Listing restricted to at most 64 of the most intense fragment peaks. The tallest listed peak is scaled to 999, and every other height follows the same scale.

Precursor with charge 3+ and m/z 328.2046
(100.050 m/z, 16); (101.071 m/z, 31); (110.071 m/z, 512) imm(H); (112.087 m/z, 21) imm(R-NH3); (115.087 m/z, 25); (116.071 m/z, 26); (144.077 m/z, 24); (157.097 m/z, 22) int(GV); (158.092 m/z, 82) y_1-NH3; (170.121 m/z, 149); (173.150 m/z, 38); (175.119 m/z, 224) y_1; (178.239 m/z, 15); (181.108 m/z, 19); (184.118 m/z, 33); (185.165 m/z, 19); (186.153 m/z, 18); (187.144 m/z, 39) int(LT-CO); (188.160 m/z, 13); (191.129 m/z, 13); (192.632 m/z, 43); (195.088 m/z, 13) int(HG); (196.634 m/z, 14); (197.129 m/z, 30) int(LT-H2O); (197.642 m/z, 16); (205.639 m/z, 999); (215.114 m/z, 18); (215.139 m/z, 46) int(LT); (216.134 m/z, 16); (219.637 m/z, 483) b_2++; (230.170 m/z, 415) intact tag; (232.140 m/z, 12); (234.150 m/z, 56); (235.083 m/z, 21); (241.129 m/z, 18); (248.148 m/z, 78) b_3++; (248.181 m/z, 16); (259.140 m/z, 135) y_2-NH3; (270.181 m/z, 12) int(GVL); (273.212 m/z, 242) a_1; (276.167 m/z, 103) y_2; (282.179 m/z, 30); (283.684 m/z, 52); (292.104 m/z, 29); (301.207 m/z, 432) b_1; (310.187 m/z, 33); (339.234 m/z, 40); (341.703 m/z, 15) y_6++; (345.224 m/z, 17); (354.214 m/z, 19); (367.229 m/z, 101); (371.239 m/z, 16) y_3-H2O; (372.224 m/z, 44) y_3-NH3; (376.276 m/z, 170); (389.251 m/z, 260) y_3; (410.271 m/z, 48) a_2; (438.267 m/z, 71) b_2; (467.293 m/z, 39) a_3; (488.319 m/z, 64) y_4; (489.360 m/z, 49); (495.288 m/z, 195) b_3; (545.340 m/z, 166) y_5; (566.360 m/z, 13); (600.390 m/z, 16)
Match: [TMT6plex]-AHGVLTR
Posterior probability: 99%
Mods: a TMT 6/10/11-plex tag on the N-terminus
Monoisotopic mass: 981.5923 Da
Error: -0.3 ppm
Intensity explained: 63%
Backbone bonds with an ion: 6 of 6
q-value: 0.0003
From protein: Xaa-Arg dipeptidase (PM20D2, A0ABI7XM68)
Location: 58-64
Organism: Felis catus
Precursor neutral mass: 981.592 Da

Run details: Sample source (organism): Felis catus. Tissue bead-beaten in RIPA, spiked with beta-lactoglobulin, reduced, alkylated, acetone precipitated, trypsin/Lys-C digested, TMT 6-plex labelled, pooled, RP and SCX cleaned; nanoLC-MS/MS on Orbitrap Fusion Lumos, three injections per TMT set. Recorded for this sample: material: kidney medulla. Cleaved with trypsin. MS used: Orbitrap Fusion Lumos.